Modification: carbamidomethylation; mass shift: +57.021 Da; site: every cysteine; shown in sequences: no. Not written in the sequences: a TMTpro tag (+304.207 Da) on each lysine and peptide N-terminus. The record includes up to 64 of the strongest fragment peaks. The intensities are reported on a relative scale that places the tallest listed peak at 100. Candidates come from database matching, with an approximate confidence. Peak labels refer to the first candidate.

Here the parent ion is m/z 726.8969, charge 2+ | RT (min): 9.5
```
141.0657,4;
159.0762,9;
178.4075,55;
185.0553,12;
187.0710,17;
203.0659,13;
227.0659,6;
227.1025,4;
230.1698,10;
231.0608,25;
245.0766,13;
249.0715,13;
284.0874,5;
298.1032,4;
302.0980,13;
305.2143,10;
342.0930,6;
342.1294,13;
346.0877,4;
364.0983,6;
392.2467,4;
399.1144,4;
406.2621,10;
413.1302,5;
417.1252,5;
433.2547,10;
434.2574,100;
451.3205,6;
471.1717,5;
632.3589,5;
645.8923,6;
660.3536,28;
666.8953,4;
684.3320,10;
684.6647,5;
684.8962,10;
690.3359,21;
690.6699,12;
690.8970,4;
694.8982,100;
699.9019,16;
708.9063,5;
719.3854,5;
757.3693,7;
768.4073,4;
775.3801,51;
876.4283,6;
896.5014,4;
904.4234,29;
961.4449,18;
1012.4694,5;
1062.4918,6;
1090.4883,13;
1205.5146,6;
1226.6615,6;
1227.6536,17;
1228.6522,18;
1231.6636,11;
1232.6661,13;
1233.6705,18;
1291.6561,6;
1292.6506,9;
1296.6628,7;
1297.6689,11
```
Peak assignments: 451.3205 is y1 +K, 392.2467 is b1 +S, 768.4073 is b5, 896.5014 is y6-CH4SO, 694.8982 is p-CH4SO^2, 305.2143 is cleaved tag
Matches:
1. STSTSSM(ox)K (confidence 90%)
Modified residues: oxidation on M7 | Chemical formula: C47[13C]14H107N11[15N]4O22S | Mass error: +0.4 ppm | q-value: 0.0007 | Protein: Microtubule-associated protein 4 (MAP4, P27816) | Position in protein: 863-870 | Organism: Homo sapiens

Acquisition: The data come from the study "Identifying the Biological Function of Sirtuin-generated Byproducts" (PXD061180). Taxon: Homo sapiens. Recorded for this sample: strain: HCT116; material: cell lysate; extract: soluble fraction after 48-58 °C heat gradient; multiplexed treatments: water control, O-acetyl-ADP-ribose, ADP-ribose, nicotinamide, NAD, AMP (1 mM each). Digestion protease: trypsin. Instrument = Orbitrap Fusion Lumos; fragmentation = HCD.